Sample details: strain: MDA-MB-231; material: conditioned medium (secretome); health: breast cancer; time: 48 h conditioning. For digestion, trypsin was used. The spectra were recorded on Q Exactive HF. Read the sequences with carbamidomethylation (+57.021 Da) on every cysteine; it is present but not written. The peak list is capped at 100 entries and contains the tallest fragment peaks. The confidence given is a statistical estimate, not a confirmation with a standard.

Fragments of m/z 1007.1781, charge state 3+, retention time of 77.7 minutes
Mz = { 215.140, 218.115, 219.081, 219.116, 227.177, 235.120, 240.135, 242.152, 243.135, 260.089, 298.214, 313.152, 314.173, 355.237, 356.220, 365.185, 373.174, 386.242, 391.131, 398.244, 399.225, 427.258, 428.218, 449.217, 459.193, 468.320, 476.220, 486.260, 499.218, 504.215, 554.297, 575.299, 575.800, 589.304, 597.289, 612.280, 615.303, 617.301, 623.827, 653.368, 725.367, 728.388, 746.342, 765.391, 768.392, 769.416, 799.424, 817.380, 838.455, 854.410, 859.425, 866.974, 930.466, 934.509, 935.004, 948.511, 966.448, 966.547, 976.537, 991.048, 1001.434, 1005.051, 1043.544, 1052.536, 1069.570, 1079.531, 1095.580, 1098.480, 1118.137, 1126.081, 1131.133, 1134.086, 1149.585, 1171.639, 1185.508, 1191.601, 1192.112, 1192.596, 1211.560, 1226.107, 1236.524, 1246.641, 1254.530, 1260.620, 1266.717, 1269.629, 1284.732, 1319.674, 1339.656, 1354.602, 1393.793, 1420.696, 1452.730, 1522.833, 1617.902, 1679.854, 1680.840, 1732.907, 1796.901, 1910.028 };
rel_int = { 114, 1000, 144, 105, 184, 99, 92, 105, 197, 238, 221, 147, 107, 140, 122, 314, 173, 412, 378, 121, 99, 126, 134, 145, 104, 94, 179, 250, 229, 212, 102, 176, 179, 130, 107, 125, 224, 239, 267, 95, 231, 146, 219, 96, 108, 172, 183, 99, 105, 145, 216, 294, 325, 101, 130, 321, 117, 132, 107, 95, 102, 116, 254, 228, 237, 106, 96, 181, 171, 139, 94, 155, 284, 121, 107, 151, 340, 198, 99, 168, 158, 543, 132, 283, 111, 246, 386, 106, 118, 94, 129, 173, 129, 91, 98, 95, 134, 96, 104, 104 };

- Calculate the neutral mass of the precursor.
  It is 3018.512 Da, since (m/z − 1.00728) × 3 gives that value.

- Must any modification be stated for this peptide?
  No modifications to list.

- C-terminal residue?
  The residue is glutamine (Q).

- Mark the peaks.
  218.115  y_2 +AQ
365.185  y_3 +F
219.081  b_2 +MS
391.131  b_4 +GD
504.215  b_5 +L
617.301  b_6 +L
746.342  b_7 +E
859.425  b_8 +L
930.466  b_9 +A
1043.544  b_10 +L
1171.639  b_11 +K
1284.732  b_12 +L
1617.902  b_15 +PHV
866.974  b_16²⁺ +D
948.511  b_17²⁺ +Y
1005.051  b_18²⁺ +I
1069.570  b_19²⁺ +E
1134.086  b_20²⁺ +E
1191.601  b_21²⁺ +D
1266.717  b_12-H2O
1226.107  b_22-H2O²⁺
1269.629  b_23-H2O²⁺
1319.674  b_24-NH3²⁺
476.220  a_5
589.304  a_6
260.089  internal SGD
298.214  internal LAL
314.173  internal ELA
356.220  internal LLE
373.174  internal SGDL
399.225  internal GDLL
427.258  internal LELA
449.217  internal PHVD
612.280  internal PHVDY
725.367  internal PHVDYI
1192.112  b_21²⁺ iso1

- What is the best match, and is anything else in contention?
  MSGDLLELALKLPHVDYIEEDSSVFAQ, confident

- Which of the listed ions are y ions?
  y2 and y3.

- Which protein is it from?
  Proprotein convertase subtilisin/kexin type 9 (PCSK9, Q8NBP7), residues 126 to 152.

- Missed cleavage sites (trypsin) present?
  The enzyme failed to cut after K11, giving a count of 1.